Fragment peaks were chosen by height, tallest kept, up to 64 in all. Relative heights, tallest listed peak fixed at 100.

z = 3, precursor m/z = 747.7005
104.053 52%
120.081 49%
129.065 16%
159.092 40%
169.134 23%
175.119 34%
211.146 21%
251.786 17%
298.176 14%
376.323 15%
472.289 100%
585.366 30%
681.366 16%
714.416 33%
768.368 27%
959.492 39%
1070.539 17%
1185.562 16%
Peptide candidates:
  SPLFSVMFNMQNMEIPSLR, probability 90%
Formula: C99H157N25O28S3; Calculated monoisotopic mass: 2240.0792 Da; Intensity explained: 66%; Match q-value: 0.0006; Source protein: Surfactin synthase subunit 2 (srfAB, Q04747); Location: 1383-1401; Taxon: Bacillus subtilis; Precursor neutral mass: 2240.080 Da; Residues whose order the peaks leave open: S1-L3, F4-Q11, N12-M13, P16-L18
Peaks accounted for: 104.053 (imm(M)); 120.081 (imm(F)); 175.119 (y1+); 298.176 (b3+); 472.289 (y4+); 585.366 (y5+); 714.416 (y6+); 959.492 (y8+); 1070.539 (y9-NH3+)

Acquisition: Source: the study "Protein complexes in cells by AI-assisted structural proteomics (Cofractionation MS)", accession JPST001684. Biological source: Bacillus subtilis subsp. subtilis str. 168. Recorded for this sample: strain: 168. The peptides result from digestion with trypsin. These spectra were measured on Q Exactive.